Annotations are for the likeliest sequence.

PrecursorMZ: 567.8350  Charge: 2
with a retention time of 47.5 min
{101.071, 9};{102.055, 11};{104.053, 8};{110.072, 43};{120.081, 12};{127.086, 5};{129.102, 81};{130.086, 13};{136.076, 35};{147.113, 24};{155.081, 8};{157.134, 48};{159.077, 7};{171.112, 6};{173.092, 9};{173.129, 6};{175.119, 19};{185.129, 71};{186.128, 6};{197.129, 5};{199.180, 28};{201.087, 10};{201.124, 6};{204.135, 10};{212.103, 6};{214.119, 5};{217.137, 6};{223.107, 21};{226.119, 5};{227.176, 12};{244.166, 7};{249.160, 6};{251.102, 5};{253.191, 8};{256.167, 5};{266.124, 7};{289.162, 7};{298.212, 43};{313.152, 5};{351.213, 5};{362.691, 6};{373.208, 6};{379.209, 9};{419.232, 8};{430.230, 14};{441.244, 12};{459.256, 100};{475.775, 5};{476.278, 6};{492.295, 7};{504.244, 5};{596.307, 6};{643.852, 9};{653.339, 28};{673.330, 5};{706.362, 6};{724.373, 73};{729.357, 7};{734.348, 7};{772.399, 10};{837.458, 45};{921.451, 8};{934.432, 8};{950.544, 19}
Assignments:
ion	m/z
y1	147.113
y2	204.135
y5	459.256
y7	653.339
y8	724.373
y8++	362.691
y9	837.458
y9++	419.232
y10	950.544
y10++	475.775
b2	185.129
b3	298.212
y1-H2O	129.102
y1-NH3	130.086
y5-H2O	441.244
y8-H2O	706.362
a2	157.134
int. PG-CO	127.086
int. PG	155.081
int. GT	159.077
int. LL-CO	199.180
int. LL	227.176
int. AGH	266.124
int. PGTG	313.152
int. IAGH	379.209
imm H	110.072
y10++ isotope	476.278
Proposed peptide: ALLIAGHPGTGK (confidence 99%)
Formula: C51H87N15O14; Precursor error: -0.2 ppm; Share of listed intensity explained: 69%; Backbone bonds with an ion: 7 of 11; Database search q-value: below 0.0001; Order not shown by the fragments: A1-L2, G6-H7, P8-T10

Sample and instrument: Sample source (organism): Dreissena rostriformis bugensis. Experimental condition: material: digestive gland. Peptides were generated by digestion with trypsin. Instrument: Q Exactive HF-X.